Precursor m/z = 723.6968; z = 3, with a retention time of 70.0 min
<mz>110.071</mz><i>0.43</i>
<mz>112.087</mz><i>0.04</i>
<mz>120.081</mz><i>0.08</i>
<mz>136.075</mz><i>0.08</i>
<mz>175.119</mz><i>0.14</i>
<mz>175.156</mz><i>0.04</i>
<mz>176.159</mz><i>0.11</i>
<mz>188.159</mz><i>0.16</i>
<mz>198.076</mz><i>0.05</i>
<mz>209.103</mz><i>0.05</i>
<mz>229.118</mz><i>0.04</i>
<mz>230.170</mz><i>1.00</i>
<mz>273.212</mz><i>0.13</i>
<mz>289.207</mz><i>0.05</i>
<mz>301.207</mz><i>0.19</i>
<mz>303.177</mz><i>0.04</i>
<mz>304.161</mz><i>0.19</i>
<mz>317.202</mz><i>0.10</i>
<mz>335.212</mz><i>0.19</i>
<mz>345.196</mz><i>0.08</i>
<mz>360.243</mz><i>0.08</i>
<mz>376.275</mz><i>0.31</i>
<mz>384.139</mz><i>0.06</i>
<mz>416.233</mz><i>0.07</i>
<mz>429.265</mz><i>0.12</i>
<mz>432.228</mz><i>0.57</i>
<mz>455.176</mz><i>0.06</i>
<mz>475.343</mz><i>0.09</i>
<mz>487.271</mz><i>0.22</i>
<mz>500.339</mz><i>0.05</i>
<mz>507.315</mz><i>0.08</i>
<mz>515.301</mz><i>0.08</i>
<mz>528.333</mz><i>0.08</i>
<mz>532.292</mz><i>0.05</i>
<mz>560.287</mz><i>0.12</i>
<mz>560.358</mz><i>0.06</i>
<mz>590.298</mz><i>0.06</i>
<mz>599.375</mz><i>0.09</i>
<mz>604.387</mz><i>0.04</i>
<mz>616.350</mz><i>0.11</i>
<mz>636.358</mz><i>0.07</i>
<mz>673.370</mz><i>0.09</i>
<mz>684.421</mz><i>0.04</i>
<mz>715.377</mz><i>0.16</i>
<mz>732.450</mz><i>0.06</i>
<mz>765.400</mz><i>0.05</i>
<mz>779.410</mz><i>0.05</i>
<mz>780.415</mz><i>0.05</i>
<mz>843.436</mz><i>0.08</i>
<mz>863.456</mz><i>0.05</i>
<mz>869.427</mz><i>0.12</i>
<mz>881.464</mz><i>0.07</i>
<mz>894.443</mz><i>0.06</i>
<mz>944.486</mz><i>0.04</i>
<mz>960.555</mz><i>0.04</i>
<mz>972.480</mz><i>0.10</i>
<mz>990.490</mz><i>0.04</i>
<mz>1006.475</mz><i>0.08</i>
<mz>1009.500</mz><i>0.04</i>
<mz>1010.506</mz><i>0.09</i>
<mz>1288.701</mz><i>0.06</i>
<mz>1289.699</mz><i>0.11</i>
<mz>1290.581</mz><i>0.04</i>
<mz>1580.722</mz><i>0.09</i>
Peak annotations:
376.275,y1 +K(tmt)
507.315,y2 +M
636.358,y3 +E
765.400,y4 +E
894.443,y5 +E
590.298,y7²⁺ +ER
869.427,y13²⁺
317.202,b1 +(tmt)-S
432.228,b2 +N(deam)
560.287,b4 +GA
673.370,b5 +L
990.490,b8 +STE
843.436,b7-H2O
972.480,b8-H2O
289.207,a1
532.292,a4
112.087,imm. R-NH3
230.170,whole tag
Interpretation: (tmt)-SN(deam)GALSTEEREEEMK(tmt)
Estimated confidence: 0.99
Modified residues: a TMT 6/10/11-plex tag on the N-terminus, deamidation on N2 and a TMT 6/10/11-plex tag on K15; Elemental formula: C83[13C]8H151N21[15N]2O35S; Intensity explained: 41%; Bond coverage: 10 of 14; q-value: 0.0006; Organism: Homo sapiens; Stretches of unproven order: G3-A4, S6-E8, E9-R10

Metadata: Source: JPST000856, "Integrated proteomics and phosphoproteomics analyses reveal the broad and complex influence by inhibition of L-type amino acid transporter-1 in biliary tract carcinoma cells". Source organism: Homo sapiens. Experimental condition: strain: KKU-213; material: biliary tract cancer cells; extract: whole proteome. enzyme=trypsin. Analysis was carried out on Q Exactive.